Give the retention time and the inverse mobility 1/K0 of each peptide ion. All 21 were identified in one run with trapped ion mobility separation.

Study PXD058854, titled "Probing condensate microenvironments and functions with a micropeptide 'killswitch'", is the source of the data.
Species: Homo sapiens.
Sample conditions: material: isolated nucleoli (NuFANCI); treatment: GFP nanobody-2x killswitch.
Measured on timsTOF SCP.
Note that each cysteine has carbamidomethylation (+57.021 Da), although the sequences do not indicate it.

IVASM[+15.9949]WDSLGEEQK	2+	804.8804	32.3	1.041
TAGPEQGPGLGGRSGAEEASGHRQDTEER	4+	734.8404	14.0	0.955
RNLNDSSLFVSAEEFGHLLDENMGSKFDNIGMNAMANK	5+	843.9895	60.7	1.055
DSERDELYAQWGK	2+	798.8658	29.0	1.031
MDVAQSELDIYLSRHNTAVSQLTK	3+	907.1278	41.7	1.100
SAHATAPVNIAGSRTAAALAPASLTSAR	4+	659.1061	35.2	1.000
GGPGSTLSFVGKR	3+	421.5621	25.8	0.718
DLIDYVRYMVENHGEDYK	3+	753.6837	56.0	0.954
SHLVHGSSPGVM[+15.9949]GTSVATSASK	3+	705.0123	16.1	0.900
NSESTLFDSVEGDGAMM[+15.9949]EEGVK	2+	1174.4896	39.6	1.243
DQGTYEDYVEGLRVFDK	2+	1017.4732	44.9	1.161
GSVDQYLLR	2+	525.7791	32.2	0.848
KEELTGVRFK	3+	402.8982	19.6	0.727
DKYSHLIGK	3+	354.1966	16.7	0.706
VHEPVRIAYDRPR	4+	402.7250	18.0	0.733
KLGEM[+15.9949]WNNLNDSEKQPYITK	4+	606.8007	28.7	0.850
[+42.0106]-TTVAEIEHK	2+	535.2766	20.7	0.839
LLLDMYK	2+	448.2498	38.2	0.786
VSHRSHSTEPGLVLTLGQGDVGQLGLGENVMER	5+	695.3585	44.8	0.974
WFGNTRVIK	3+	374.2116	27.2	0.717
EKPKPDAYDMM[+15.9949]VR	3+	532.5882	17.5	0.831